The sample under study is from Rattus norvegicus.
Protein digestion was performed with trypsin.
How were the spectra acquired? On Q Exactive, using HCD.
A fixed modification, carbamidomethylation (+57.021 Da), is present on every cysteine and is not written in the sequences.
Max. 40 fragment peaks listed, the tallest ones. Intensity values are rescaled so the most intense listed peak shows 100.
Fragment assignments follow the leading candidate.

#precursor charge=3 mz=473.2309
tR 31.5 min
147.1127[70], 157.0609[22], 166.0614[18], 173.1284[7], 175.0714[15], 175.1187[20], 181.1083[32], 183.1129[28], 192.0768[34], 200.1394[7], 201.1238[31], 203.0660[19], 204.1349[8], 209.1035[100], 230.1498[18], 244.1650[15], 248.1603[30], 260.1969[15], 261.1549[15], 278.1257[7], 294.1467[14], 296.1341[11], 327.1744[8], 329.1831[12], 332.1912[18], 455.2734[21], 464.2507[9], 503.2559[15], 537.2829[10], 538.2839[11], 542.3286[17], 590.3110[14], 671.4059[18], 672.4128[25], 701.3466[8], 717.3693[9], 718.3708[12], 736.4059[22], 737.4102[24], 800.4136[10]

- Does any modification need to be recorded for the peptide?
  No modification to report.

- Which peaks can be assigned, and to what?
  147.1127 -> y1, 203.0660 -> b2, 332.1912 -> y4, 542.3286 -> y6, 261.1549 -> y3, 175.0714 -> a2, 329.1831 -> int(AKE), 800.4136 -> y8, 204.1349 -> y2

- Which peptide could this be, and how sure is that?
  SDESAKEEPLAGGK
Confidence: 99%

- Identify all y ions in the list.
  y1, y2, y3, y4, y6 and y8.

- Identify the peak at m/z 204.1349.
  At m/z 204.1349: y2, corresponding to the last 2 residues (GK), charge 1+.

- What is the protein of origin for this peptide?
  Probable gluconokinase (Idnk, Q32PY9), residues 105 to 118.

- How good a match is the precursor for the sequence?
  That is an error of -1.7 ppm, since the calculated m/z is 473.2317.